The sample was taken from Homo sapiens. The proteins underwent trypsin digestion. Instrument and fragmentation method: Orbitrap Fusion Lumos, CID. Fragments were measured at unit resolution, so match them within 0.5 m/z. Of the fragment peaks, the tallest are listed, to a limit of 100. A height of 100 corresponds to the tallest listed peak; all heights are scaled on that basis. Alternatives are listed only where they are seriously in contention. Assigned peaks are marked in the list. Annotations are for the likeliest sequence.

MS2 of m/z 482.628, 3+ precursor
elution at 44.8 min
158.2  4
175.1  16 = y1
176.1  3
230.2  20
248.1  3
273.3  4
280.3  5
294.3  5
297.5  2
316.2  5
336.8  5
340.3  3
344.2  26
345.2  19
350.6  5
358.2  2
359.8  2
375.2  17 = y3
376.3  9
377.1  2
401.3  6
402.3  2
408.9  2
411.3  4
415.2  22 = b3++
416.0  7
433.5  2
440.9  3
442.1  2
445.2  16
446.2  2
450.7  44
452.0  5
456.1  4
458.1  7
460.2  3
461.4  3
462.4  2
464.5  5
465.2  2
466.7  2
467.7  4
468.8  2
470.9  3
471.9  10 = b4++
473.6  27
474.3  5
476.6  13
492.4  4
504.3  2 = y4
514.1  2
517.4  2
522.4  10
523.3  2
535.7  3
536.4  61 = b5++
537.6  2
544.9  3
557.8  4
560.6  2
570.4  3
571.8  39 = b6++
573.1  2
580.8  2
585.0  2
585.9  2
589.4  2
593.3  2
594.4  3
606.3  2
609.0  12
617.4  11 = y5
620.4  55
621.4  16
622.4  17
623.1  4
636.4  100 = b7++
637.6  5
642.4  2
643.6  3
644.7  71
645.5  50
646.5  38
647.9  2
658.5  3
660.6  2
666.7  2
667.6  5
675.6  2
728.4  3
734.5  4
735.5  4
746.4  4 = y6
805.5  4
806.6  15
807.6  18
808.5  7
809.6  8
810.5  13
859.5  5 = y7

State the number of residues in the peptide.
Number of residues: 8.

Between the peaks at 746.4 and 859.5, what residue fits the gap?
The residue mass of leucine or isoleucine (L/I) is 113.1, which matches the gap of 113.1.

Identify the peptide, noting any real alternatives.
[+229.1629]-K[+229.1629]IEIEAER (firm)

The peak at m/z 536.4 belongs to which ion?
You are looking at b5++ at m/z 536.4, which corresponds to the first 5 residues (KIEIE), charge 2+.

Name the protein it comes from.
Chromodomain-helicase-DNA-binding protein 7 (CHD7, Q9P2D1), residues 2406 to 2413.

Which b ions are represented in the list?
b3, b4, b5, b6 and b7.

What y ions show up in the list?
y1, y3, y4, y5, y6 and y7.